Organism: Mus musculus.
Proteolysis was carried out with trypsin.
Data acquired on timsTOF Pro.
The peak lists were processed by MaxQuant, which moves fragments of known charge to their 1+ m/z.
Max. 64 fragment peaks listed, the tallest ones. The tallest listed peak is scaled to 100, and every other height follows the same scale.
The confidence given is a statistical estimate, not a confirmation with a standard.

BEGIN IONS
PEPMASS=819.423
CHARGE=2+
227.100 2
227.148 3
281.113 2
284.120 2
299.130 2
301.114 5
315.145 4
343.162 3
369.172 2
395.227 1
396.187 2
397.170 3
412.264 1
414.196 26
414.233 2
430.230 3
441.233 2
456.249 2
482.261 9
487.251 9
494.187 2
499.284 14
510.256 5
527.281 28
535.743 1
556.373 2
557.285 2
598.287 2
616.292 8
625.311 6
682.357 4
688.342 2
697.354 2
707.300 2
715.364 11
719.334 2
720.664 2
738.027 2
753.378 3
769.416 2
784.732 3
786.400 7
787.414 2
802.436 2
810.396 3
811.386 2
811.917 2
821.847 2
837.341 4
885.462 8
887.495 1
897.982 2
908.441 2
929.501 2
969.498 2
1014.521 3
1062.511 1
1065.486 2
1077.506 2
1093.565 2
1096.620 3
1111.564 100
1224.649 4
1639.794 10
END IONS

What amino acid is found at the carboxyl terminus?
Lysine [K].

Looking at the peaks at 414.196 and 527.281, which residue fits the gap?
Between the peaks lies a gap of 113.085, matching leucine or isoleucine (L/I), for which the residue mass is 113.084.

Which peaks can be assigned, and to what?
430.230 [y4]; 487.251 [y5 +G]; 616.292 [y6 +E]; 715.364 [y7 +V]; 786.400 [y8 +A]; 885.462 [y9 +V]; 1111.564 [y11 +PE]; 1224.649 [y12 +I]; 414.196 [b4]; 527.281 [b5 +I]; 753.378 [b7 +PE]; 598.287 [y6-H2O]; 697.354 [y7-H2O]; 396.187 [b4-H2O]; 397.170 [b4-NH3]; 510.256 [b5-NH3]; 499.284 [a5]; 301.114 [internal-DAN]

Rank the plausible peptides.
LDANIPEVAVEGPEGK [very strong]

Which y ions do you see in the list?
y4, y5, y6, y7, y8, y9, y11 and y12.

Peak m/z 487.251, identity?
What appears at m/z 487.251 is y5, namely the last 5 residues (GPEGK), charge 1+.

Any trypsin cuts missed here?
None present.